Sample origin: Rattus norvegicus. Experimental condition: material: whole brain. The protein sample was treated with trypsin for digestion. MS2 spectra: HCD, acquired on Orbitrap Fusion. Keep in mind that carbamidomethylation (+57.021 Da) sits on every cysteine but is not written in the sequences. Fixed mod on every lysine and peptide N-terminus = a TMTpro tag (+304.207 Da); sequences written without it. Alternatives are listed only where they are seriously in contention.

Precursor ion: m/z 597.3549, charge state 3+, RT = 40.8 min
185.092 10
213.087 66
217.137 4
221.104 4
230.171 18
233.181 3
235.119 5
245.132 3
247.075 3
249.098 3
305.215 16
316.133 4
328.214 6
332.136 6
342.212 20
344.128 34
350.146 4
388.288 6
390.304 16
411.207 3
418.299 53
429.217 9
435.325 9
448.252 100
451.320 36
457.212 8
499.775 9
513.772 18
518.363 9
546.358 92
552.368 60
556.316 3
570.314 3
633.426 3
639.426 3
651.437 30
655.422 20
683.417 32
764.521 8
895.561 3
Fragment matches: 185.092 (internal PD-CO), 213.087 (internal PD), 217.137 (internal ML-CO), 235.119 (internal HP), 245.132 (internal ML), 247.075 (internal DM), 305.215 (tag ion), 342.212 (b3++), 344.128 (internal PDM), 350.146 (internal HPD), 390.304 (a1+), 418.299 (b1+), 448.252 (b5++), 451.320 (y1+), 457.212 (internal PDML), 513.772 (b6++), 518.363 (a2+), 546.358 (b2+), 552.368 (y2+), 570.314 (b7++), 633.426 (y3-H2O+), 651.437 (y3+), 655.422 (a3+), 683.417 (b3+), 764.521 (y4+), 895.561 (y5+)
Top candidate: LQHPDMLVTK (very strong)
Matched intensity: 88% | From protein: Band 4.1-like protein 1 (Epb41l1, Q9WTP0)